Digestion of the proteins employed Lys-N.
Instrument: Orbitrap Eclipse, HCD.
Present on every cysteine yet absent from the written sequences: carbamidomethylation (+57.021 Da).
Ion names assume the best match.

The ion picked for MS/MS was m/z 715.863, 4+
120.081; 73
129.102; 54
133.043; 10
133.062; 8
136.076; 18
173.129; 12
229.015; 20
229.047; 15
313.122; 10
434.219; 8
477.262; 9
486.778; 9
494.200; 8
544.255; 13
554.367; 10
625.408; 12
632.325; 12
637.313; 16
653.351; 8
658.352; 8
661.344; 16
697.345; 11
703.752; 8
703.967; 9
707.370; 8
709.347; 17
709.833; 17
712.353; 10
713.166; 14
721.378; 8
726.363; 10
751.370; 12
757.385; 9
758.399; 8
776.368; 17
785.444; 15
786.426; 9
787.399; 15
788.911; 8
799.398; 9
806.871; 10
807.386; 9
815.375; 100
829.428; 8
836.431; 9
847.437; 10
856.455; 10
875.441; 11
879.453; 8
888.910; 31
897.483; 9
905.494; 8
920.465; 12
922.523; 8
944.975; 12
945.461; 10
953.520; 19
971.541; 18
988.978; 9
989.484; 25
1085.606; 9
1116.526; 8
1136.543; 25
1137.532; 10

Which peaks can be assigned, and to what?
{"imm. F": 120.08, "imm. C(cam)": 133.04, "y3": 434.22, "b9-H2O++": 477.26, "int(PDSGH)": 494.20, "b5": 554.37, "b6": 625.41, "y10++": 637.31, "y5": 661.34, "y12++": 709.35, "b14-NH3++": 757.39, "y6": 776.37, "b7": 785.44, "y14-NH3++": 806.87, "y14++": 815.38, "y7": 875.44, "y15++": 888.91, "y16++": 945.46, "b9-H2O": 953.52, "b9": 971.54, "y17++": 988.98, "y8": 989.48, "y9": 1136.54}

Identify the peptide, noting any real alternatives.
KLIAQACVSIFPDSGHFNVDNIRVC
Confidence: 0.99